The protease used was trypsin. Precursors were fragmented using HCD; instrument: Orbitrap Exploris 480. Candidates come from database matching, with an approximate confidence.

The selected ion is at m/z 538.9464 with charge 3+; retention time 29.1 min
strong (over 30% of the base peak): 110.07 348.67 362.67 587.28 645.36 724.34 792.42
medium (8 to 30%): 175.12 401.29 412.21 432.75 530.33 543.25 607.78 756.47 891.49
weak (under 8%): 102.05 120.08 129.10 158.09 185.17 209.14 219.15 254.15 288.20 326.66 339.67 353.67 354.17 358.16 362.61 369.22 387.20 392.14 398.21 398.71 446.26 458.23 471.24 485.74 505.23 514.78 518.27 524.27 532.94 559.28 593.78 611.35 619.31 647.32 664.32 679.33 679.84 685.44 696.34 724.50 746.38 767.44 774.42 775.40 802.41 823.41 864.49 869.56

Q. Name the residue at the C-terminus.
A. Arginine [R].

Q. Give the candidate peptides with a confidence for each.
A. TREAEHVFDELLR (0.99)

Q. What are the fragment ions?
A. 102.05 -> Imm-E, 110.07 -> Imm-H, 120.08 -> Imm-F, 158.09 -> y1-NH3, 175.12 -> y1, 288.20 -> y2, 353.67 -> b6-H2O++, 358.16 -> internal-DEL, 362.67 -> b6++, 387.20 -> b3, 392.14 -> internal-FDE, 401.29 -> y3, 412.21 -> b7++, 458.23 -> b4, 485.74 -> b8++, 505.23 -> internal-FDEL, 514.78 -> y8++, 530.33 -> y4, 532.94 -> prec-H2O+++, 543.25 -> b9++, 559.28 -> a5, 587.28 -> b5, 607.78 -> b10++, 645.36 -> y5, 664.32 -> b11++, 696.34 -> a6, 724.34 -> b6, 774.42 -> y6-H2O, 775.40 -> y6-NH3, 792.42 -> y6, 823.41 -> b7, 891.49 -> y7
Likely interfering peptide: KFGGQEVIAGNIIIR [z=3] - 518.27 -> b5, 647.32 -> b6, 685.44 -> y6, 746.38 -> b7, 756.47 -> y7, 869.56 -> y8